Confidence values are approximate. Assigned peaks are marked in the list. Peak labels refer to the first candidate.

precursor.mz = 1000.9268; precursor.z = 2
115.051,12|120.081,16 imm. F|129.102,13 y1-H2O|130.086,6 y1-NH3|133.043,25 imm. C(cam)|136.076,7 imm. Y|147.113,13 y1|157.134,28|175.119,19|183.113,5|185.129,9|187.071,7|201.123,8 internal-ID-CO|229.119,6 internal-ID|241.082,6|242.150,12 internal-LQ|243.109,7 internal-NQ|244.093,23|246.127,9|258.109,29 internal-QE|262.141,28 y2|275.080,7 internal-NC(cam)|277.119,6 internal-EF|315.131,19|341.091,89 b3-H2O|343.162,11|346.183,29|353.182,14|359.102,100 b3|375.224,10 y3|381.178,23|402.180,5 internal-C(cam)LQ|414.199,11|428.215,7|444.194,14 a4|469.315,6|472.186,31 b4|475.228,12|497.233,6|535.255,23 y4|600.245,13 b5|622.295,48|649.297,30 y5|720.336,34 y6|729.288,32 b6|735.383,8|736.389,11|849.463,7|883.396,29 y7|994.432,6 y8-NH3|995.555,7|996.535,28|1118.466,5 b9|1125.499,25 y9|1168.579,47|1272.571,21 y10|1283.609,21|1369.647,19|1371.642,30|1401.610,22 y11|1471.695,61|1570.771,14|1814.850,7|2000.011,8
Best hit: (pyro)-QSC(cam)LQEFNQYANC(cam)IDK (almost certain, 99%)
Modified residues: cyclisation to pyroglutamate on the N-terminus, carbamidomethylation on C3 and carbamidomethylation on C13 | Elemental formula: C84H125N23O30S2 | Monoisotopic mass: 1999.8404 Da | Bond coverage: 12 of 15 | Protein's organism: Spodoptera frugiperda | Neutral mass: 1999.839 Da | Residues the ladder does not order: Q1-C3, N8-Q9

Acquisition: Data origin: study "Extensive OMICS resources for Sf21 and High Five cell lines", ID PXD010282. Organisms in this study: Spodoptera frugiperda and Trichoplusia ni. Sample conditions: strain: Sf21; material: cells; extract: tryptic peptides, high pH reversed-phase prefractionated; method: MaxQuant Andromeda peak list, HCD FTMS. Digest: trypsin. Peaks come from MaxQuant's processed lists, in which most multiply charged fragments are given as 1+.